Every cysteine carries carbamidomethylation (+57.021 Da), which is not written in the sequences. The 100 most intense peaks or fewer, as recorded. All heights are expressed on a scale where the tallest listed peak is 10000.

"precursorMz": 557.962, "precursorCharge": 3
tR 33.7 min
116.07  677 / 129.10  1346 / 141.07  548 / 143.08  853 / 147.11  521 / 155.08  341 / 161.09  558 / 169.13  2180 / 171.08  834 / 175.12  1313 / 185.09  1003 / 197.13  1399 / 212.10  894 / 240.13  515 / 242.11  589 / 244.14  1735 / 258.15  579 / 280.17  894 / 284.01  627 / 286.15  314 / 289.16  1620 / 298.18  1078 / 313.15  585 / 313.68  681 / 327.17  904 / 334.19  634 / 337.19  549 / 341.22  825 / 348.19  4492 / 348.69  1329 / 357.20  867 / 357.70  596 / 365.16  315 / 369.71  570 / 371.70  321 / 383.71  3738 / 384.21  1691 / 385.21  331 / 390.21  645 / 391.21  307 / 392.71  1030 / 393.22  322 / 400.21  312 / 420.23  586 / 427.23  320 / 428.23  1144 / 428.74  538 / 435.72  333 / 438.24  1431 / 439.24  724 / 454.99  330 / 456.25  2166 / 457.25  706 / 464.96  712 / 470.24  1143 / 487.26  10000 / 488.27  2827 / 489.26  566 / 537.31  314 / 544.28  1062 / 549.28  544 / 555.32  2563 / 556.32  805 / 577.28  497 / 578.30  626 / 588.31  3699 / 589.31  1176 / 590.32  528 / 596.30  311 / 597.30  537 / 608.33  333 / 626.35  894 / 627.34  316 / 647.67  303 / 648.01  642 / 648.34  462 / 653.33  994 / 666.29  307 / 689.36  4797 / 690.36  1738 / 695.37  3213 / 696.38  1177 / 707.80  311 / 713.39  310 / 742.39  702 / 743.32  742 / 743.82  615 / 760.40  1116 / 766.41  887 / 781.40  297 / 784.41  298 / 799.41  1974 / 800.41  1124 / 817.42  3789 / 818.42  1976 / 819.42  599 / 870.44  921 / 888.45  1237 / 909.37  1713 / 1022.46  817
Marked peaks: int(AA) 143.08, a2 169.13, y1 175.12, int(PS) 185.09, b2 197.13, int(SAV-H2O) 240.13, y4++ 244.14, int(SAV) 258.15, b3-H2O 280.17, y2-NH3 286.15, b3 298.18, int(PSQ) 313.15, y7-H2O++ 371.70, b4 385.21, y3 390.21, y8-H2O++ 400.21, y9-H2O++ 435.72, b5-H2O 438.24, b5-H2O M+1 439.24, b5 456.25, b5 M+1 457.25, y4-NH3 470.24, y4 487.26, y4 M+1 488.27, b6-H2O 537.31, b6 555.32, b6 M+1 556.32, y5 588.31, y5 M+1 589.31, b7-H2O 608.33, b7 626.35, y6 689.36, y6 M+1 690.36, b8-H2O 695.37, b8-H2O M+1 696.38, b8 713.39, y7-H2O 742.39, y7 760.40, b9-H2O 766.41, b9 784.41, y8-H2O 799.41, y8-H2O M+1 800.41, y8 817.42, y8 M+1 818.42, y8 M+2 819.42, y9-H2O 870.44, y9 888.45
Candidate: PVTSAVASAAGATTPSQR
Reliability: 0.99
Runners-up: n/a
PTMs: none; Monoisotopic mass: 1670.8588 Da; Bond coverage: 15 of 17; Source protein: Ataxin-1 (ATXN1, P54253); Residues whose order the peaks leave open: P1-V2, S16-Q17

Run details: Source organism: Homo sapiens. Which fragmentation method? HCD.